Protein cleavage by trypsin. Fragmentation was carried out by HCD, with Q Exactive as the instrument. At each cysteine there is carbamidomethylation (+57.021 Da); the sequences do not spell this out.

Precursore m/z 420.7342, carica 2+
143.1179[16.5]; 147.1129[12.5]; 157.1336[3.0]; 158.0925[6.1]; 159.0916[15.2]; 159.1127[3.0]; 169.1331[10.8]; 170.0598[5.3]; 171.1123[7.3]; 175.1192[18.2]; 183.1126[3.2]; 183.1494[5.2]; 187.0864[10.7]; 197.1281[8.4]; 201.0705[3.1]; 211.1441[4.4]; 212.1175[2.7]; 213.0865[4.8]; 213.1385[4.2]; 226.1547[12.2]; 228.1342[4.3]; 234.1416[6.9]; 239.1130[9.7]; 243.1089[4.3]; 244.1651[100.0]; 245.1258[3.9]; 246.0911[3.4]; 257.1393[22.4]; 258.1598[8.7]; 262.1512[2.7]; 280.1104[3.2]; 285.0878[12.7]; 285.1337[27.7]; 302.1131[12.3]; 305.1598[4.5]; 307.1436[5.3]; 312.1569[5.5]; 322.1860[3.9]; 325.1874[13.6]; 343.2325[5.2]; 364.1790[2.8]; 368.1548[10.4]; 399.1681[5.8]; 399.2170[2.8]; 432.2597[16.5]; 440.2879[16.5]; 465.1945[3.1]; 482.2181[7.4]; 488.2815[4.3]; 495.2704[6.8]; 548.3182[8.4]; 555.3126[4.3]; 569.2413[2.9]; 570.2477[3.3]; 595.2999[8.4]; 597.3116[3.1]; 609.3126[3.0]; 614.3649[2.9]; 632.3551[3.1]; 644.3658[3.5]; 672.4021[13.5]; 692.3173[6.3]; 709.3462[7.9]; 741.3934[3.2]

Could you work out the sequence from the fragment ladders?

Converting the precursor at m/z 420.7342 (2+) to neutral mass gives 839.454 Da.

The y series goes from the C-terminus, and its starting value is water plus a proton (19.018):
y1 147.1129: +128.0951 = K
y2 244.1651: +97.0522 = P
y3 343.2325: +99.0674 = V
y4 440.2879: +97.0554 = P
y5 555.3126: +115.0247 = D
y6 741.3934: +186.0808 = W
Last y ion to MH+: 99.07 = V

So the match is VWDPVPK, and its mass works out to 839.454 Da.

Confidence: 99%
Marked peaks:
ion	m/z
y1	147.1129
imm W	159.0916
y2-H2O	226.1547
y2	244.1651
a2	258.1598
internal-DPV	312.1569
y3	343.2325
internal-WDP	399.1681
y4	440.2879
y5	555.3126
b5	597.3116
y6	741.3934